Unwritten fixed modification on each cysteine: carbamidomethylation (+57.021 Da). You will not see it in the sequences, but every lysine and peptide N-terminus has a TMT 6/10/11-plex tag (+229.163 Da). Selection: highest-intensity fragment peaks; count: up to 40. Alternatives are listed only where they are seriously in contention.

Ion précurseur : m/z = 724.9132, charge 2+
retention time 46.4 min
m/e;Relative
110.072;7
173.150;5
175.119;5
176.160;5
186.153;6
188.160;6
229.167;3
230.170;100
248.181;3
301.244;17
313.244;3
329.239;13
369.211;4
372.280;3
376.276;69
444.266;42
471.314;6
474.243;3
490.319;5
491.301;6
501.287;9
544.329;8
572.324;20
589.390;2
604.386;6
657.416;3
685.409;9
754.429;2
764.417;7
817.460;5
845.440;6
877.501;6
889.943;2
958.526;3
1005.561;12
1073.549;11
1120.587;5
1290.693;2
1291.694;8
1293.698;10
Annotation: y1 +K 376.276, y2 +D 491.301, y3 +L 604.386, y4 +C 764.417, y5 +L 877.501, y7 +GA 1005.561, y8 +D 1120.587, b1 +V 329.239, b2 +D 444.266, b3 +G 501.287, b4 +A 572.324, b5 +L 685.409, b6 +C 845.440, b7 +L 958.526, b8 +D 1073.549, a1 301.244, a4 544.329, a5 657.416, tag ion 230.170
Call: VDGALCLDK (0.99)
PTMs: only the fixed ones
Elemental formula: C57[13C]8H111N13[15N]2O19S
Calculated monoisotopic mass: 1447.8110 Da
Precursor mass error: +0.6 ppm
Bonds covered: 8 of 8
Protein: Hemopexin (Hpx, Q91X72)
Precursor neutral mass: 1447.812 Da

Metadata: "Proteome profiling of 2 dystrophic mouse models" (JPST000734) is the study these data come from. Organism of origin: Mus musculus. Enzymatic digestion was performed using trypsin. The instrument was Q Exactive, and the fragmentation method was HCD.